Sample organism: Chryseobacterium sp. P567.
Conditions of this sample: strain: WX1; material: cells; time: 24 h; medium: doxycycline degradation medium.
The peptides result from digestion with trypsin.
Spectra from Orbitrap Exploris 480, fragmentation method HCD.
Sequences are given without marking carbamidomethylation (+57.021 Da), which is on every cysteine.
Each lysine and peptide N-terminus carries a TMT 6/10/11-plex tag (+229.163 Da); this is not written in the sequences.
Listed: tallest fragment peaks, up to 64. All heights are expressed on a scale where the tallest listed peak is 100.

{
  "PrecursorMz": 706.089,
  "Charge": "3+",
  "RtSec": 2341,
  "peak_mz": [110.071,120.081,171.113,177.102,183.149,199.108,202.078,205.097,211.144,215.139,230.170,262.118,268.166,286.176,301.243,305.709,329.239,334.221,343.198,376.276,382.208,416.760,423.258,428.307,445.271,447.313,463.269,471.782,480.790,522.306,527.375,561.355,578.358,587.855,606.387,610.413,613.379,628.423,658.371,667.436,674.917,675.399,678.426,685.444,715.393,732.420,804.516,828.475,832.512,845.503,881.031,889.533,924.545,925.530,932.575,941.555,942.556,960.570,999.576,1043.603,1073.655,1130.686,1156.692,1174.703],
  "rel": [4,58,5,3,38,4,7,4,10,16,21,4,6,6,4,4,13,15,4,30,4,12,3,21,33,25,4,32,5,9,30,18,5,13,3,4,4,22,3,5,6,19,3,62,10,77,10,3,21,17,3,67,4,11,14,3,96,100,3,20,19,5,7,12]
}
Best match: VVVTGFGAITPIGNNAK
Confidence: very high, 99%
Other candidates: none
Intensity explained: 88% | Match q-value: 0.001 | Residues whose order the peaks leave open: none
Ions assigned: imm(F) 120.081 | internal IG 171.113 | internal GF-CO 177.102 | internal PI-CO 183.149 | internal TP 199.108 | internal GF 205.097 | internal PI 211.144 | internal IT 215.139 | intact tag 230.170 | internal GFG 262.118 | internal PIG 268.166 | internal AIT 286.176 | a1 301.243 | b1 329.239 | internal GAIT 343.198 | y1 376.276 | internal PIGN 382.208 | y6^2+ 423.258 | b2 428.307 | y2 447.313 | y7-NH3^2+ 463.269 | y7^2+ 471.782 | y8^2+ 522.306 | b3 527.375 | y3 561.355 | b4-H2O 610.413 | b4 628.423 | y4-NH3 658.371 | b5-H2O 667.436 | y4 675.399 | b5 685.444 | y5-NH3 715.393 | y5 732.420 | a6 804.516 | y6-NH3 828.475 | b6 832.512 | y6 845.503 | b7 889.533 | y7-NH3 925.530 | a8 932.575 | y7 942.556 | b8 960.570 | y8 1043.603 | b9 1073.655 | y9 1156.692 | b10 1174.703